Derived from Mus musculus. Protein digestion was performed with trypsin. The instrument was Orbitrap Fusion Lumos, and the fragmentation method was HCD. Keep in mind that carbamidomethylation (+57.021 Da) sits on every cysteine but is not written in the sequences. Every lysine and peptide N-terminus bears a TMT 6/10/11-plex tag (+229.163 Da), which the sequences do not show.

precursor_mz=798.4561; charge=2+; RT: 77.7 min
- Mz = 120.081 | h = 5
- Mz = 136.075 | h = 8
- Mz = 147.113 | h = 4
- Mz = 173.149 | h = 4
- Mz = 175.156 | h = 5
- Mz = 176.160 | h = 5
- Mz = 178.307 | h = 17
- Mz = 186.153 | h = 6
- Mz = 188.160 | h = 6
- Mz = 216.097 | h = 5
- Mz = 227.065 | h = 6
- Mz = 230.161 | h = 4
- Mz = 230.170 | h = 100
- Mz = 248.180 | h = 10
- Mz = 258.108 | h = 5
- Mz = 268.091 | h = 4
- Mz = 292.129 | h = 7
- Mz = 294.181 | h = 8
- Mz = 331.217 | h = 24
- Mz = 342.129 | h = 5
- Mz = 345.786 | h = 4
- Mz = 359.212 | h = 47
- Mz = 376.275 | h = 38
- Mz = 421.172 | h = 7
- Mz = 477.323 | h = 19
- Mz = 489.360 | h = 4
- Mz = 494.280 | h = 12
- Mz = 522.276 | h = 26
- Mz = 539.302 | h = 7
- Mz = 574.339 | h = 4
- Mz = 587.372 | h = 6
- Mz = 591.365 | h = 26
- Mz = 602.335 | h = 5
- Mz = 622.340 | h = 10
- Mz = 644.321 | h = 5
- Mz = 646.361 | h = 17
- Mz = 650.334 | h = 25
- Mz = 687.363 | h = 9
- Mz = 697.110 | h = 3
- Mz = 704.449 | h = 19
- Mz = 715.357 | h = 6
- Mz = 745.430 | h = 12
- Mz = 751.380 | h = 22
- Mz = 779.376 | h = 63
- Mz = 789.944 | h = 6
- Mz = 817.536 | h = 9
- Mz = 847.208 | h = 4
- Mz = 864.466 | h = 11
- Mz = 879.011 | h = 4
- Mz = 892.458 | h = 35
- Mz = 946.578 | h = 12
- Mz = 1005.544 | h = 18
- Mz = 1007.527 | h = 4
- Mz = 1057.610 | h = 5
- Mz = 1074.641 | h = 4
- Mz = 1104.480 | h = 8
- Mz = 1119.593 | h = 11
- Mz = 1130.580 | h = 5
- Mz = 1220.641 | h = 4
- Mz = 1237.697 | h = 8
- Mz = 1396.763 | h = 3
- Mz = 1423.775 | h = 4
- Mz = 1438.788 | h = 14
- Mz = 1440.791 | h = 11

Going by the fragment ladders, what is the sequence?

With m/z 798.4561 and charge 2+, the precursor has a neutral mass of 1594.898 Da.

y ions read from the C-terminal end; the starting point is water plus a proton (19.018):
y1 376.275: +357.257 = K(+229.16)
y2 477.323: +101.048 = T
y3 591.365: +114.042 = N
y4 704.449: +113.084 = L/I
y5 817.536: +113.087 = L/I
y6 946.578: +129.042 = E
y7 1074.641: +128.063 = Q
y8 1237.697: +163.056 = Y
Gap between the last y ion and the whole peptide (MH+): 358.21 = E with the terminal +229.16

b ions in order from the N-terminus, measured from a proton (1.007):
b1 359.212: +358.205 = E with the terminal +229.16
b2 522.276: +163.064 = Y
b3 650.334: +128.058 = Q
b4 779.376: +129.042 = E
b5 892.458: +113.082 = L/I
b6 1005.544: +113.086 = L/I
b7 1119.593: +114.049 = N
b8 1220.641: +101.048 = T
The last b ion falls 357.25 short of MH+ minus water, which corresponds to K(+229.16)

Match: EYQELLNTK, calculated mass 1594.897 Da. Telling L from I takes more than these masses.

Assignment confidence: 0.99
Fragment annotation:
ion	m/z
cleaved tag	230.170
b4	779.376
b1	359.212
y1	376.275
b5	892.458
y3	591.365
b2	522.276
b3	650.334
a1	331.217
a4	751.380
y4	704.449
y2	477.323
b6	1005.544
a2	494.280
y6	946.578
a5	864.466
b7	1119.593
a3	622.340
y5	817.536
y8	1237.697
immonium Y	136.075
YQE internal	421.172
YQ internal	292.129
p-NH3^2	789.944
y7-NH3	1057.610
QE internal	258.108
NT internal	216.097
y7	1074.641
y3-NH3	574.339
b8	1220.641